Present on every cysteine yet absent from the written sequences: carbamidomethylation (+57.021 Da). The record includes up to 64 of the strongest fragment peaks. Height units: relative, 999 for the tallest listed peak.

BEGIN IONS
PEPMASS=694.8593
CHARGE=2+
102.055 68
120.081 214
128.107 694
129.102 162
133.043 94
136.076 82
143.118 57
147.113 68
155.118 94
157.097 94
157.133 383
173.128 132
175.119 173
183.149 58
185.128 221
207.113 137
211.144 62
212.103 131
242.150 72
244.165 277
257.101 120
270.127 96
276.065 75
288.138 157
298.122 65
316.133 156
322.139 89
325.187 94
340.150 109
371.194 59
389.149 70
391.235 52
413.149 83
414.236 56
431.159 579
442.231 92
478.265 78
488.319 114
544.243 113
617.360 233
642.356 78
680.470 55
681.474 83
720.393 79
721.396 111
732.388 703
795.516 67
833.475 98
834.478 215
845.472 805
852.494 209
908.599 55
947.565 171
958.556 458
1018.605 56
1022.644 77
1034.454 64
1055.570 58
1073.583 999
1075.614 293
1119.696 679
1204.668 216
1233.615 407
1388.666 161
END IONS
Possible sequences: {"[+42.0106]-LCDLLDETIVR": 0.70}
Precursor neutral mass: 1387.704 Da
Fragment assignments:
E immonium	102.06
a1	128.11
C(cam) immonium	133.04
y1	175.12
int. CD	276.07
a2	288.14
b2-H2O	298.12
b2	316.13
int. CDL	389.15
b3-H2O	413.15
y7-H2O++	414.24
b3	431.16
y4	488.32
b4	544.24
y5	617.36
y6	732.39
y7	845.47
y8	958.56
y9-H2O	1055.57
y9	1073.58
y10	1233.62

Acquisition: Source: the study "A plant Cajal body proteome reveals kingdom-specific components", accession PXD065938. The sample analysed here came from Nicotiana benthamiana. Experimental condition: material: leaf nuclear fractions and isolated Cajal bodies; extract: fluorescence-activated sorted nuclei and particles, crosslink reversed; method: label-free, Orbitrap Exploris 480, top20 HCD; pooled peak list. The proteins underwent trypsin digestion. Where isotope peaks gave a fragment's charge, it was converted to its singly charged m/z.